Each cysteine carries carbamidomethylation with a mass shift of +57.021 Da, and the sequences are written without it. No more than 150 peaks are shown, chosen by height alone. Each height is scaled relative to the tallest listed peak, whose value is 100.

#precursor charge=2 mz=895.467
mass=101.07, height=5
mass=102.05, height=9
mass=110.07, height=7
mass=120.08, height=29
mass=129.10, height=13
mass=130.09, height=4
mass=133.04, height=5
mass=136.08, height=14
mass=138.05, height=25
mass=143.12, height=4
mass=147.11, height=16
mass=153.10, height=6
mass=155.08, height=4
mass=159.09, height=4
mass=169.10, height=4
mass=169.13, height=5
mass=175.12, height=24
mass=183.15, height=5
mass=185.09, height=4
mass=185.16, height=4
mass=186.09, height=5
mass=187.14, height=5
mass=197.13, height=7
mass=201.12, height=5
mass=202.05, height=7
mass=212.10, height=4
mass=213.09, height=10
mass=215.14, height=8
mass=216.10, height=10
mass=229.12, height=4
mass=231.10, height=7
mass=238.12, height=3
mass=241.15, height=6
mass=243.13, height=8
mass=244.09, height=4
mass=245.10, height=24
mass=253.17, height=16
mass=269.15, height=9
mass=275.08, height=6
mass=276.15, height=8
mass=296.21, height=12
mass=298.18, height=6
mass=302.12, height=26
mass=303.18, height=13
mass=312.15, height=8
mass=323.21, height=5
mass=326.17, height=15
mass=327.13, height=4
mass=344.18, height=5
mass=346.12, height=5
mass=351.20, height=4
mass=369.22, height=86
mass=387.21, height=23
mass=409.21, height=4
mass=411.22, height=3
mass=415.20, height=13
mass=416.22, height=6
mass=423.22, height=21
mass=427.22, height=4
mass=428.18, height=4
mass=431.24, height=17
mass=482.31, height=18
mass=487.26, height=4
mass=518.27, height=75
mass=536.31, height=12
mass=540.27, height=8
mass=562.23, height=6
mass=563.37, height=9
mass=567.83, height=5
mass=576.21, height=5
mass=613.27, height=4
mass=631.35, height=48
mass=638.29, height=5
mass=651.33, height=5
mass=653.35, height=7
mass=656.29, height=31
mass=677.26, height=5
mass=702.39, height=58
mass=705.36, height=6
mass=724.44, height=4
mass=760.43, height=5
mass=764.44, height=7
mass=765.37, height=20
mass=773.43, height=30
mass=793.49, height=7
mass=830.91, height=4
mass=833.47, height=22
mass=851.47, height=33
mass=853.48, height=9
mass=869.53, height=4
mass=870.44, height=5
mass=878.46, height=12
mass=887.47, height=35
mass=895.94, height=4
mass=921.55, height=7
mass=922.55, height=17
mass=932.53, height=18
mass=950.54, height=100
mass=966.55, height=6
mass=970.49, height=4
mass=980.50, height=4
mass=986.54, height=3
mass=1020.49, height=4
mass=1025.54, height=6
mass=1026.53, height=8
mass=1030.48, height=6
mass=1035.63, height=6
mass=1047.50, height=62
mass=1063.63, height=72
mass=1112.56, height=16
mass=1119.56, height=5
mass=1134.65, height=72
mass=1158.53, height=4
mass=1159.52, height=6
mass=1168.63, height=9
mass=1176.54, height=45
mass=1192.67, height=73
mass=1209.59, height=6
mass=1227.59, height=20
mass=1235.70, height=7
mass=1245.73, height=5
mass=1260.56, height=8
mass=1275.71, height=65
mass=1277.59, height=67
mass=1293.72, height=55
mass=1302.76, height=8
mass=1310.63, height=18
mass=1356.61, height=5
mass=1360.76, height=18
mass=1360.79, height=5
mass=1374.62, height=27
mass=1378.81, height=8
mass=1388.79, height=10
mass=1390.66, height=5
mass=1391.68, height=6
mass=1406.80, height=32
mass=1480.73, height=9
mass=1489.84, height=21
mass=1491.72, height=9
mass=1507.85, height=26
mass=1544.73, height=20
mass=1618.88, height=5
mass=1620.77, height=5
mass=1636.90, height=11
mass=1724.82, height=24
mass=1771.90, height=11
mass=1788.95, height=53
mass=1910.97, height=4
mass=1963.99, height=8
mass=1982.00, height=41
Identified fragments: 175.12: y1; 369.22: y3; 482.31: y4; 724.44: y6; 853.48: y7; 966.55: y8; 1134.65: y10; 567.83: y10 2+; 1235.70: y11; 312.15: b3; 656.29: b6; 101.07: imm. Q; 102.05: imm. E
Assignment: [Gln->pyro-Glu]-QSIENTPALEELLPPR (90%)
Modified residues: cyclisation to pyroglutamate on the N-terminus
Matched intensity: 12%
Bond coverage: 9 of 15
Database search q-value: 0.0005
Order not shown by the fragments: Q1-I3, E4-N5, P7-A8, E11-L12

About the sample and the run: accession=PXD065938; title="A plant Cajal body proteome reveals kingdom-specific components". Derived from Nicotiana benthamiana. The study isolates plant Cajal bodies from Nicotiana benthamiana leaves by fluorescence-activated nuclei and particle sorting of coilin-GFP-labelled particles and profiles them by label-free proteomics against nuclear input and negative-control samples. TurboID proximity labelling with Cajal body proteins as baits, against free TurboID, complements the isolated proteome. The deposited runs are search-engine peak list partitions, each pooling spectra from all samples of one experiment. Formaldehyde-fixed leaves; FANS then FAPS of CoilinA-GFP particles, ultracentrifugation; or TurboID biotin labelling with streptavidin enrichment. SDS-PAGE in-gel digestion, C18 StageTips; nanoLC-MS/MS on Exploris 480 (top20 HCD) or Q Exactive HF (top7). Experimental condition: material: leaf nuclear fractions and isolated Cajal bodies; extract: fluorescence-activated sorted nuclei and particles, crosslink reversed; method: label-free, Orbitrap Exploris 480, top20 HCD; pooled peak list. The sample was digested using trypsin. Charge deconvolution was applied to those fragments whose charge was readable.